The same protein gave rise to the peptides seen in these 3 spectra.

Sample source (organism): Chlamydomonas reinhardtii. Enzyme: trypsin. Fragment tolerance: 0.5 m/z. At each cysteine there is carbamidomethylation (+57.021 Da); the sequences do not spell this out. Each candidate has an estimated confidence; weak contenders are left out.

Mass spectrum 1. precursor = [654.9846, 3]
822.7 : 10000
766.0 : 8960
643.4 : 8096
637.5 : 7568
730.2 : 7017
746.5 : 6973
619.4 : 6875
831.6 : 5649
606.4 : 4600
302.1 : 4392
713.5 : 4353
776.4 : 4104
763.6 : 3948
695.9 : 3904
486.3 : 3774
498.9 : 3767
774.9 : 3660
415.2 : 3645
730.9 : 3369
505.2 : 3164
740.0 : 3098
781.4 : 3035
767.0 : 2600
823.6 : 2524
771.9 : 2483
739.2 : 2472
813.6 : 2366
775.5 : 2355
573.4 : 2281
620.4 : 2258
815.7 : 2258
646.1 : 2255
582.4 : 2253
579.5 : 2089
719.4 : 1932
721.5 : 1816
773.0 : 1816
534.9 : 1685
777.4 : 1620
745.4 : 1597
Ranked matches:
* DWLASVQGGTATGLTNTDR, 99%
Fragment matches:
505.2,y4
606.4,y5 +T
719.4,y6 +L
776.4,y7 +G
582.4,y12++
695.9,y14++ +VQ
739.2,y15++ +S
774.9,y16++ +A
831.6,y17++ +L
302.1,b2 +DW
415.2,b3 +L
486.3,b4 +A
730.2,b15++
534.9,b11-H2O++
573.4,b5 or y12-H2O++
777.4,y7 M+1

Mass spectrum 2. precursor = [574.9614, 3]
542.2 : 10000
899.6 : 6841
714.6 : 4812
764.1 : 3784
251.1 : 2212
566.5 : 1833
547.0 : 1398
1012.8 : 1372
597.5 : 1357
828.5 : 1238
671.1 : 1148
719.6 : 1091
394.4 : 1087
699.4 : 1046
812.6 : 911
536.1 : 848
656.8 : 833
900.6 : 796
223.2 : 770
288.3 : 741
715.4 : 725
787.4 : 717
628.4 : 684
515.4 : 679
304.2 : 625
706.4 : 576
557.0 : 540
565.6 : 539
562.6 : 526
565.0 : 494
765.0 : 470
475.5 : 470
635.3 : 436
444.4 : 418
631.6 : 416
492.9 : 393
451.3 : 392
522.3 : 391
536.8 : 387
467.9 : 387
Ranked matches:
* VPVSFTGTFPDGGKTGR, 99%
Fragment matches:
288.3,y6++
787.4,y8 +PD
394.4,y8++
467.9,y9++ +F
547.0,y11++ +GT
597.5,y12++ +T
671.1,y13++ +F
714.6,y14++ +S
764.1,y15++ +V
812.6,y16++ +P
542.2,y16+++
536.1,y16-H2O+++

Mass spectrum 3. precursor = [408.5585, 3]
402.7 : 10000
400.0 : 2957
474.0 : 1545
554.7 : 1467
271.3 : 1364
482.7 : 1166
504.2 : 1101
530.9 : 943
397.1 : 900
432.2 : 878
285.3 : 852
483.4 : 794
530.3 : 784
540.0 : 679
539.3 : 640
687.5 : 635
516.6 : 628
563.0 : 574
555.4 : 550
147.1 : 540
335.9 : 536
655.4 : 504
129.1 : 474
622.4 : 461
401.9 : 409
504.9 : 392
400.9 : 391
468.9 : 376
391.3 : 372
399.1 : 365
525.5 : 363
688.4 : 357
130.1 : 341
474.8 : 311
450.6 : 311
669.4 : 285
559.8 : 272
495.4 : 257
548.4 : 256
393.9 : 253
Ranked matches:
* FRGAHTFFIK, 98%
Fragment matches:
147.1,y1 +K
655.4,y5
397.1,y6++ +H
285.3,b5++
335.9,b6++ +T
482.7,b8++ +FF
129.1,y1-H2O
474.0,b8-H2O++
432.2,b4 or y7++
402.7,parent-H2O+++

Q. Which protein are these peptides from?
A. NAD(P)-binding domain-containing protein (CHLRE_13g608000v5, A0A2K3D1L4).

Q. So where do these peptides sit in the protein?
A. DWLASVQGGTATGLTNTDR (52-70), FRGAHTFFIK (186-195), VPVSFTGTFPDGGKTGR (262-278).

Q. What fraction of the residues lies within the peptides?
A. The covered part amounts to 46 of 321 residues (14%).